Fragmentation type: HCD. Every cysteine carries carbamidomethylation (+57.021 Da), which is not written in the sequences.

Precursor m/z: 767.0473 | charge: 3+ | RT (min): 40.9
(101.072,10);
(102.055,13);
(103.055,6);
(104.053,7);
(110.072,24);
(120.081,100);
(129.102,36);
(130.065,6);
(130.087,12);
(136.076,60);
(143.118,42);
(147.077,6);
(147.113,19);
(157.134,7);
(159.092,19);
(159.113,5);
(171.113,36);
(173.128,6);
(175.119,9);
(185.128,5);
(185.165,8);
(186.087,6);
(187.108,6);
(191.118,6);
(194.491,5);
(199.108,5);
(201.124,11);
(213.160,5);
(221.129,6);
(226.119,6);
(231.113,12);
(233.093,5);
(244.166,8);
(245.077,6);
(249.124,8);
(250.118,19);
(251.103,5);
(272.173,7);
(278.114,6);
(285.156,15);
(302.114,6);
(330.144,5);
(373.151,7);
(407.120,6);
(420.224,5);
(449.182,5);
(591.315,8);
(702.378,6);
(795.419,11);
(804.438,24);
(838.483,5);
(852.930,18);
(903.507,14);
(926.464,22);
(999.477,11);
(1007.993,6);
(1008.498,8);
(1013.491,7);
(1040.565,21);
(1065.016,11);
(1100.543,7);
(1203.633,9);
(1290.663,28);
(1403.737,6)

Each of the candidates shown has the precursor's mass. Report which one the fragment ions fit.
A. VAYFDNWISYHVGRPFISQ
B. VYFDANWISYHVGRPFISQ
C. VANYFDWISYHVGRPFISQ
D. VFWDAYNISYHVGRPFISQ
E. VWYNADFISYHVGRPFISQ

Option: C; peptide: VANYFDWISYHVGRPFISQ. Ion matches (b and y): 13 for A, 11 for B, 17 for C, 10 for D and 10 for E.

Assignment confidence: high, 99%
What each peak is:
- immonium Q, 101.072
- immonium H, 110.072
- immonium F, 120.081
- immonium Y, 136.076
- a2, 143.118
- y1, 147.077
- immonium W, 159.092
- b2, 171.113
- internal-IS-CO, 173.128
- internal-AN, 186.087
- internal-IS, 201.124
- internal-SY-H2O, 233.093
- internal-NY-CO, 250.118
- internal-SY, 251.103
- internal-NY, 278.114
- b3, 285.156
- internal-DW, 302.114
- internal-FDW, 449.182
- y5, 591.315
- y12^2, 702.378
- y13^2, 795.419
- y7, 804.438
- y14^2, 852.930
- y8, 903.507
- y15^2, 926.464
- y16-NH3^2, 999.477
- y16^2, 1007.993
- y16^2+i, 1008.498
- y9, 1040.565
- y17^2, 1065.016
- y18^2, 1100.543
- y10, 1203.633
- y11, 1290.663
- y12, 1403.737